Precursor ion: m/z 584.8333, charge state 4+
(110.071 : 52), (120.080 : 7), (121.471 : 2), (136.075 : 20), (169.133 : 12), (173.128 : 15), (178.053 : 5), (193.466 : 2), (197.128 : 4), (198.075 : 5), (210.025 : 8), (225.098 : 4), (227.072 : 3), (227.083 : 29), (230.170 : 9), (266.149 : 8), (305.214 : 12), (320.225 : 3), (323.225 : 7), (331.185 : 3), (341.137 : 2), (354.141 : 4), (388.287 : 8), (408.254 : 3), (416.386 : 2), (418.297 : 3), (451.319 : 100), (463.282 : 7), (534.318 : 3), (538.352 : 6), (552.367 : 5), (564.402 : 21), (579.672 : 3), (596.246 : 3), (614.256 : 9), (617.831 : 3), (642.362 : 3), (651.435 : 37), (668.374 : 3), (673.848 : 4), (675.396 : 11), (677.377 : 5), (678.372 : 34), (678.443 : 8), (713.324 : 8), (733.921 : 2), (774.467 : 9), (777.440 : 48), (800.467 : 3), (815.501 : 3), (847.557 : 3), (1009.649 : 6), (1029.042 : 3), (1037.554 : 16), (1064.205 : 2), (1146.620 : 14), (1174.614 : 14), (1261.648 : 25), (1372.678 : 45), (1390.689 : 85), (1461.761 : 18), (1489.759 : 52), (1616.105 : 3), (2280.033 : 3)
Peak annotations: y1 +K(tmtpro) (451.319) | y2 +L (564.402) | y3 +S (651.435) | y5 +PV (847.557) | b2 +(tmtpro)-SA (463.282) | b3 +A (534.318) | b5 +SG (678.372) | b6 +V (777.440) | b8 +PY (1037.554) | b9 +H (1174.614) | b10 +S (1261.648) | b11 +E (1390.689) | b12 +V (1489.759) | b11-18 (1372.678) | a9 (1146.620) | a12 (1461.761) | int VP-28 (169.133) | int VP (197.128) | int HS (225.098) | int HSE (354.141) | int PYHSE (614.256) | int PYHSEV (713.324) | immonium H (110.071) | immonium Y (136.075) | whole tag (305.214)
Leading candidate: (tmtpro)-SAASGVPYHSEVPVSLK(tmtpro)
ID confidence: confident
PTMs: a TMTpro tag on the N-terminus and a TMTpro tag on K17; Intensity explained: 75%; Bonds covered: 12 of 16; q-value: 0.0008; Species: Rattus norvegicus; Neutral mass: 2335.304 Da

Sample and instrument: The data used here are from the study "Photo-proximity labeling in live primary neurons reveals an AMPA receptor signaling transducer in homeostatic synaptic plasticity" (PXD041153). Material from Rattus norvegicus was analysed. Protease for the digest: trypsin. Tandem mass spectra were obtained on Orbitrap Exploris 480. Fragments with a clear isotope pattern were recalculated as singly charged ions.